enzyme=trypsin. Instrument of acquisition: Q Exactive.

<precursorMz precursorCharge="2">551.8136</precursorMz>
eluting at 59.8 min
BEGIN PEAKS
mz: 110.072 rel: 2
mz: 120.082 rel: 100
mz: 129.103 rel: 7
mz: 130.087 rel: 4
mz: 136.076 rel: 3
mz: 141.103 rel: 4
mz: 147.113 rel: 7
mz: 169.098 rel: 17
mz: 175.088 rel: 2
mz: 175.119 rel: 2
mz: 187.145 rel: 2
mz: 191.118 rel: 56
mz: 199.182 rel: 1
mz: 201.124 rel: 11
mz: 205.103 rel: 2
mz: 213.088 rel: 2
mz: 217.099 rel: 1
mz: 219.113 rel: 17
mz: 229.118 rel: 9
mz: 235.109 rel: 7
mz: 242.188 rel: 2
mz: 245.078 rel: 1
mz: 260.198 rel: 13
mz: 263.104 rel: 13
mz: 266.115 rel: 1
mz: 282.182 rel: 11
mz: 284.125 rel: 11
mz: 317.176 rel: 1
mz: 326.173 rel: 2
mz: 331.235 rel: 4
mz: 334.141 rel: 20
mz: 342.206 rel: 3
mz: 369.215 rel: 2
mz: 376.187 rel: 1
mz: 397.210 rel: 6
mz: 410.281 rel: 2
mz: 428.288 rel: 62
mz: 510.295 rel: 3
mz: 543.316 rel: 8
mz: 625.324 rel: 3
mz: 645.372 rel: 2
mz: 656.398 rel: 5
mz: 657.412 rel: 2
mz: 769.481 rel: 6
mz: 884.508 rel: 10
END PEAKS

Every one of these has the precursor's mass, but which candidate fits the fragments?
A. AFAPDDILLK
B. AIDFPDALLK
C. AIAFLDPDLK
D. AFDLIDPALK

Best fit: D
b and y ions that find a matching peak: 4 for A, 3 for B, 2 for C and 10 for D.

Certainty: 99%
Annotation:
F immonium 120.082
y1-H2O 129.103
y1-NH3 130.087
PA-CO internal 141.103
y1 147.113
PA internal 169.098
a2 191.118
DL-CO internal 201.124
DP internal 213.088
b2 219.113
DL internal 229.118
FD-CO internal 235.109
y2-H2O 242.188
y2 260.198
FD internal 263.104
PAL internal 282.182
DPA internal 284.125
IDP internal 326.173
y3 331.235
b3 334.141
DLI internal 342.206
FDL internal 376.187
IDPA internal 397.210
y4 428.288
y5 543.316
y6 656.398
y7 769.481
y8 884.508